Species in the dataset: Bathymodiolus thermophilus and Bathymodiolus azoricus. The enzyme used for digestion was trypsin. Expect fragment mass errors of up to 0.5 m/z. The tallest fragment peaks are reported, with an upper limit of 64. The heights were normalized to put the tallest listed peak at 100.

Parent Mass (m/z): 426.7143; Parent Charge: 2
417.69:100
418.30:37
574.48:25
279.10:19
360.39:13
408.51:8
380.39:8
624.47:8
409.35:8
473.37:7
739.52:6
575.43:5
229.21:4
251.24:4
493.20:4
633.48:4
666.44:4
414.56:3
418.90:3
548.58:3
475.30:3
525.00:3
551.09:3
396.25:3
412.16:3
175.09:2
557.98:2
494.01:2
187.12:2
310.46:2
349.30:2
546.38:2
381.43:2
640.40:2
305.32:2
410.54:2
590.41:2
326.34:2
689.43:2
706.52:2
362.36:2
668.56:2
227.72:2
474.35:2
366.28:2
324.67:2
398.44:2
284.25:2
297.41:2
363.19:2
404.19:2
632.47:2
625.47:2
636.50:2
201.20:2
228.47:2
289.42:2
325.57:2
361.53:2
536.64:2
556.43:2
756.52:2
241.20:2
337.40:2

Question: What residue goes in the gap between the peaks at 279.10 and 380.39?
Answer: Peak-to-peak difference 101.29; matches threonine (T), residue mass 101.05.

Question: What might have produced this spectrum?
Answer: YDTLANR [0.99]

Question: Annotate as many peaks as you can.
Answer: 175.09 y1 | 360.39 y3 | 473.37 y4 | 574.48 y5 | 689.43 y6 | 279.10 b2 | 380.39 b3 | 493.20 b4 | 362.36 b3-18 | 475.30 b4-18 | 546.38 b5-18 | 251.24 a2 | 417.69 prec-18^2 | 361.53 y3+i | 381.43 b3+i | 474.35 y4+i | 575.43 y5+i

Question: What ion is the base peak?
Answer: The peak at m/z 417.69 is the ion prec-18^2, which here means the whole peptide after loss of water.

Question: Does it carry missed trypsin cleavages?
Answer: No missed sites.

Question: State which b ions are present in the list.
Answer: b2, b3 and b4.

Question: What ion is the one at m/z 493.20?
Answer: It is b4 at m/z 493.20: the first 4 residues (YDTL), charge 1+.